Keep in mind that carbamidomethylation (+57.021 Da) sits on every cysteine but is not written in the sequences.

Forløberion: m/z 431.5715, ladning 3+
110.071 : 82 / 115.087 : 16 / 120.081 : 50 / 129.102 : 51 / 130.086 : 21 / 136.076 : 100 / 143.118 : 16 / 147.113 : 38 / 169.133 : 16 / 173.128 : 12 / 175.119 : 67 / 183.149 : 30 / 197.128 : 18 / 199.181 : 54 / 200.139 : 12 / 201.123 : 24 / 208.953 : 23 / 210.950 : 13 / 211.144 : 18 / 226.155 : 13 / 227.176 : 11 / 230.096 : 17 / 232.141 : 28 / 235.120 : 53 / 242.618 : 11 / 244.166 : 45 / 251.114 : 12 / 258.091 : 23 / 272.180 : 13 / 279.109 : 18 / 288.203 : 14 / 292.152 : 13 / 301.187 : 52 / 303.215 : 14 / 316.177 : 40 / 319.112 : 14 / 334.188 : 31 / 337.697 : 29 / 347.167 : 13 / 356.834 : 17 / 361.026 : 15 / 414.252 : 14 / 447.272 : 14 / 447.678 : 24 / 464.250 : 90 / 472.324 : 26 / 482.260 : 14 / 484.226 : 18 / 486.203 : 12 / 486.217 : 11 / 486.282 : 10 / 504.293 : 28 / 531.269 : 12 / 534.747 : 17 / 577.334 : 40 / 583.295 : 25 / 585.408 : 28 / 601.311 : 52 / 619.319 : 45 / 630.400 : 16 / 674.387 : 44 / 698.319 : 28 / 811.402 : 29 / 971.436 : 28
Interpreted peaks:
147.11 → y1 +K
244.17 → y2 +P
301.19 → y3 +G
464.25 → y4 +Y
577.33 → y5 +L
674.39 → y6 +P
337.70 → y6++
235.12 → b2 +HP
334.19 → b3 +V
447.27 → b4 +L
504.29 → b5 +G
619.32 → b6 +D
129.10 → y1-H2O
130.09 → y1-NH3
226.16 → y2-H2O
316.18 → b3-H2O
486.28 → b5-H2O
601.31 → b6-H2O
169.13 → int. PV-CO
183.15 → int. PL-CO
197.13 → int. PV
211.14 → int. PL
482.26 → int. PVLGD
110.07 → immonium H
136.08 → immonium Y
Ranking:
1. HPVLGDPLYGPK (0.99)
Modifications: none; Elemental formula: C61H93N15O16; Error: +0.2 ppm; Bond coverage: 10 of 11; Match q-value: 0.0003; Neutral mass: 1291.693 Da; Order not fixed by the main ion series: H1-P2
Another precursor seems to contribute: IIPCLDVHDGR [z=3] - y1 175.12, b2 227.18, y2 232.14, y3 347.17, y4 484.23, y5 583.30, y6 698.32, y7 811.40, y8 971.44

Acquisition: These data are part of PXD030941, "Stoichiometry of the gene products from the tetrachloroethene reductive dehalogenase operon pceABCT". Species: Dehalobacter restrictus. Peptides were produced with trypsin as the protease. Setup: Orbitrap Exploris 480, HCD.